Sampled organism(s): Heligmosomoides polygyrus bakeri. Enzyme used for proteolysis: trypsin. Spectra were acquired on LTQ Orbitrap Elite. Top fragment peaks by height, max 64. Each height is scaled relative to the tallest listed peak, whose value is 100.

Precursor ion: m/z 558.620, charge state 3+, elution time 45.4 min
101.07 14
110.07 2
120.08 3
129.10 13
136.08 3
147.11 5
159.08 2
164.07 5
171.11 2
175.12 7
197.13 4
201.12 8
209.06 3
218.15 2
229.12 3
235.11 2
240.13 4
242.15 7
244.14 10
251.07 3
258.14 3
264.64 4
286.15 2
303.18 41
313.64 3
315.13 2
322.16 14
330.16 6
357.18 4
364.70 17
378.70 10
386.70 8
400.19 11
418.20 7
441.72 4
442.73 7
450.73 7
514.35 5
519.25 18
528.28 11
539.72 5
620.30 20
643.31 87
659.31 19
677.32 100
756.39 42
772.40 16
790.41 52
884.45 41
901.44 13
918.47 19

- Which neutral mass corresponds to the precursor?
  Subtract 1.00728 from the m/z and multiply the result by 3: 1672.838 Da.

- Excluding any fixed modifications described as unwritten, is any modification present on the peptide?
  No modifications to list.

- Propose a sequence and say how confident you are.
  KEAAQDIQLGTTDQR [very high]

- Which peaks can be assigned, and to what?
  Imm-Q 101.07 | int(GT) 159.08 | int(LG) 171.11 | y1 175.12 | int(DI-CO) 201.12 | int(DI) 229.12 | b2-H2O 240.13 | int(IQ) 242.15 | b2 258.14 | b5++ 264.64 | y2-NH3 286.15 | y2 303.18 | b6-NH3++ 313.64 | int(AQD) 315.13 | b6++ 322.16 | y6-H2O++ 330.16 | int(QDI) 357.18 | b7++ 378.70 | y7-H2O++ 386.70 | y3 418.20 | b8++ 442.73 | y8-H2O++ 450.73 | y4 519.25 | b5 528.28 | y5 620.30 | b6 643.31 | y6-H2O 659.31 | y6 677.32 | b7 756.39 | y7-H2O 772.40 | y7 790.41 | b8 884.45 | y8-NH3 901.44 | y8 918.47

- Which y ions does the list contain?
  y1, y2, y3, y4, y5, y6, y7 and y8.

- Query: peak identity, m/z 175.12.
  The signal at m/z 175.12 corresponds to y1, namely the last residue (R), charge 1+.

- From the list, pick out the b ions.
  b2, b5, b6, b7 and b8.